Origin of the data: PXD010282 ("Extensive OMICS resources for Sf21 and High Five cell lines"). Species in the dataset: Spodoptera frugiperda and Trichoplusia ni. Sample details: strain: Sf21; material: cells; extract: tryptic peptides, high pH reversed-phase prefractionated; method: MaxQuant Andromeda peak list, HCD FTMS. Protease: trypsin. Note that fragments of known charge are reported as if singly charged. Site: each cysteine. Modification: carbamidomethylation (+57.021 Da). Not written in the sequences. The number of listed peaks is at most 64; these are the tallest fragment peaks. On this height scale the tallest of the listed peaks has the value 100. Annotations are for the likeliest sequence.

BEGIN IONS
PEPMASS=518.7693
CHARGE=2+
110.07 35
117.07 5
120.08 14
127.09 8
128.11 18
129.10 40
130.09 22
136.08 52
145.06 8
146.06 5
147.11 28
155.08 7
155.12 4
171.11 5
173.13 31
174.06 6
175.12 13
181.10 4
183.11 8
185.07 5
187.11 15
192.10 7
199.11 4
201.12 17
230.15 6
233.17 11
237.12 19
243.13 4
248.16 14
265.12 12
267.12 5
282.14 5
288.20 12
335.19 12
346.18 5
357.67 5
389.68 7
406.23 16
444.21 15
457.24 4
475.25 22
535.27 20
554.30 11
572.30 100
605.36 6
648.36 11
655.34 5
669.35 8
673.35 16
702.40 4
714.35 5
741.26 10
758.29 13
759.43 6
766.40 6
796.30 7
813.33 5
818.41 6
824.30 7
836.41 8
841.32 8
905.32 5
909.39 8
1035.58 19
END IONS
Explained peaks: 117.07 [int(GS-28)] | 127.09 [int(PG-28)] | 129.10 [y1-18] | 130.09 [y1-17] | 136.08 [immonium Y] | 145.06 [int(GS)] | 147.11 [y1] | 155.08 [int(PG)] | 171.11 [int(TP-28)] | 173.13 [a2] | 181.10 [int(TP-18)] | 183.11 [b2-18] | 199.11 [int(TP)] | 201.12 [b2] | 237.12 [int(TY-28)] | 265.12 [int(TY)] | 346.18 [b3-18] | 457.24 [y5-18] | 475.25 [y5] | 554.30 [y6-18] | 572.30 [y6] | 655.34 [y7-18] | 673.35 [y7] | 818.41 [y8-18] | 836.41 [y8]
Possible sequences:
* VTYTPPGSSK (high, 99%)
Modified residues: none
Precursor mass error: +0.4 ppm
Share of listed intensity explained: 54%
Bonds covered: 5 of 9
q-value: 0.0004
Measured neutral mass: 1035.524 Da